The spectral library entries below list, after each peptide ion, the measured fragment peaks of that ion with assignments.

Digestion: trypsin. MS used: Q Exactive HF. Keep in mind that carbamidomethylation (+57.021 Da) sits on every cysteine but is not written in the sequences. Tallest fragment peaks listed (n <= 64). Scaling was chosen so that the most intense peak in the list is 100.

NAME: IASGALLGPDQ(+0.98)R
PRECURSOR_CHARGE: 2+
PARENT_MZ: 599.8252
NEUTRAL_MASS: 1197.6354
157.134 (rel. 27) "a2",
175.119 (rel. 18) "y1",
185.129 (rel. 24) "b2",
198.087 (rel. 2) "internal ASG-18",
216.098 (rel. 17) "internal ASG",
287.135 (rel. 18) "y2-17",
304.161 (rel. 79) "y2",
311.171 (rel. 2) "b4-18",
329.182 (rel. 14) "b4",
355.197 (rel. 4),
372.224 (rel. 4) "a5",
382.208 (rel. 2) "b5-18",
400.219 (rel. 14) "b5",
485.308 (rel. 2) "a6",
495.292 (rel. 6) "b6-18",
513.304 (rel. 2) "b6",
516.241 (rel. 10) "y4",
556.236 (rel. 2) "y5-17",
573.263 (rel. 100) "y5",
686.347 (rel. 72) "y6",
799.431 (rel. 42) "y7",
870.468 (rel. 8) "y8",
927.490 (rel. 25) "y9",
1014.522 (rel. 78) "y10",
1085.558 (rel. 27) "y11"
Match confidence: 0.99

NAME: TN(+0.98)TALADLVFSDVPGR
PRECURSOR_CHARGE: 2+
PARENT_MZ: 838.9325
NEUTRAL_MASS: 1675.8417
175.119 (rel. 21) "y1",
213.614 (rel. 9),
217.082 (rel. 16) "b2",
228.134 (rel. 4),
270.108 (rel. 9) "internal N(+0.98)TA-18",
288.118 (rel. 8) "internal N(+0.98)TA",
300.118 (rel. 20) "b3-18",
312.166 (rel. 4) "y3-17",
318.129 (rel. 9) "b3",
329.192 (rel. 46) "y3",
371.155 (rel. 17) "b4-18",
389.165 (rel. 9) "b4",
428.261 (rel. 70) "y4",
484.238 (rel. 4) "b5-18",
777.387 (rel. 17) "y7",
814.440 (rel. 4),
876.455 (rel. 44) "y8",
989.540 (rel. 41) "y9",
1104.566 (rel. 61) "y10",
1105.569 (rel. 100),
1116.603 (rel. 4),
1175.604 (rel. 80) "y11",
1176.607 (rel. 98) "y11 M+1",
1238.576 (rel. 9),
1288.685 (rel. 9) "y12",
1289.690 (rel. 35),
1360.728 (rel. 8)
Match confidence: 0.98

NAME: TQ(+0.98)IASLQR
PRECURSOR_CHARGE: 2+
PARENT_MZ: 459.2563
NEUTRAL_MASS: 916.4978
140.071 (rel. 23),
157.134 (rel. 2),
159.077 (rel. 5) "internal AS",
168.066 (rel. 12),
175.119 (rel. 17) "y1",
185.092 (rel. 10),
203.103 (rel. 63) "a2",
215.139 (rel. 2),
231.098 (rel. 64) "b2",
254.150 (rel. 2),
286.151 (rel. 8) "y2-17",
303.177 (rel. 5) "y2",
344.182 (rel. 2) "b3",
416.262 (rel. 6) "y3",
503.294 (rel. 37) "y4",
556.320 (rel. 3) "y5-18",
557.304 (rel. 2) "y5-17",
574.331 (rel. 87) "y5",
687.415 (rel. 100) "y6",
816.458 (rel. 5) "y7"
Match confidence: 0.99